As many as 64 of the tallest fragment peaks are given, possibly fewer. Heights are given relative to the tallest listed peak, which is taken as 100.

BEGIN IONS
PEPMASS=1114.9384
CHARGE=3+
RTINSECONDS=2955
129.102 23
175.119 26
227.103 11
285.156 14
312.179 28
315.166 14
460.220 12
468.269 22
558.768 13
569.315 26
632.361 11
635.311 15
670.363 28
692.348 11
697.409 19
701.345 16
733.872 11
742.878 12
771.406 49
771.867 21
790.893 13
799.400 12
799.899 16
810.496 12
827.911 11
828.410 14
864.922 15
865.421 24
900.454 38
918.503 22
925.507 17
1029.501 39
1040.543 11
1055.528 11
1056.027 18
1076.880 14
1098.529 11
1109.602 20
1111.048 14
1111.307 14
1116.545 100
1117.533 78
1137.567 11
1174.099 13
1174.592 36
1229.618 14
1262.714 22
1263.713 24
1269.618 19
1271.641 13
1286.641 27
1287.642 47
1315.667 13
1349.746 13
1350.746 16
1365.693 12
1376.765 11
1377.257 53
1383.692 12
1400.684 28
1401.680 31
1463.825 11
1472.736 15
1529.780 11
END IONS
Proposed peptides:
  VNTYLPNHDTSGLEILILSPLKATEYTLAR (confidence 60%)
  other (confidence 40%)
Precursor neutral mass: 3341.793 Da
Fragment assignments: 175.119 is y1 | 312.179 is y5^2+ | 315.166 is b3 | 460.220 is b4-H2O | 670.363 is b6-H2O | 827.911 is b15^2+ | 828.410 is b15^2+ 13C | 1262.714 is y11 | 1263.713 is y11 13C | 1349.746 is y12 | 1350.746 is y12 13C | 1376.765 is y25^2+

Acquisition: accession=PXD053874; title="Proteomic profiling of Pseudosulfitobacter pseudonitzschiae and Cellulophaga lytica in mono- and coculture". The study covers Cellulophaga lytica and Pseudosulfitobacter pseudonitzschiae. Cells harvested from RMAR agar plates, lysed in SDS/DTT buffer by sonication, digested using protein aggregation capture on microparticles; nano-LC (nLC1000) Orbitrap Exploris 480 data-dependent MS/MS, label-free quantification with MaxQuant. Experimental condition: material: cells from agar colonies; medium: RMAR agar (1.2% agar). The sample was digested using trypsin. Instrument: Orbitrap Exploris 480; fragmentation: HCD.